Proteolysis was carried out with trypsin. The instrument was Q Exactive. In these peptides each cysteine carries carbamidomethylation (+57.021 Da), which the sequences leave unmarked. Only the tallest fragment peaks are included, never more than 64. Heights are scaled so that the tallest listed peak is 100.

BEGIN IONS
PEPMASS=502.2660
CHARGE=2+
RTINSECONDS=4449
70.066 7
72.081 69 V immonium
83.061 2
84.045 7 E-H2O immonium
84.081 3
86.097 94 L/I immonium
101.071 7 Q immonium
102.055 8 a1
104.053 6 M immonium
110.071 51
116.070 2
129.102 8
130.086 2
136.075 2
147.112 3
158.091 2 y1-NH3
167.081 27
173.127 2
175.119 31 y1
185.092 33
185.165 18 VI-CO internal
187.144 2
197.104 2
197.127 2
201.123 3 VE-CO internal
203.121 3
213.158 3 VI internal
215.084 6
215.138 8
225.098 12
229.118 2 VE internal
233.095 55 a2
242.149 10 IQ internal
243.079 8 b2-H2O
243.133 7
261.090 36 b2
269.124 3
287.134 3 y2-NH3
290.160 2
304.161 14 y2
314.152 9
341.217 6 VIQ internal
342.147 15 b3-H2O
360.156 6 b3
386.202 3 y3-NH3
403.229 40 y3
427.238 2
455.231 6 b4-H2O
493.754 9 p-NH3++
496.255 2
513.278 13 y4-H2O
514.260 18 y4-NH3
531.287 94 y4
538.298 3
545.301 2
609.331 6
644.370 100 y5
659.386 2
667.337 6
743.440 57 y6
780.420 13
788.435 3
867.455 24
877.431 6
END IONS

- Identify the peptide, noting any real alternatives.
  EMVIQVER 99%
Another precursor seems to contribute: HSLEYSLR (2+), giving b2 225.098, y4 538.298, y5 667.337, y6 780.420, y7 867.455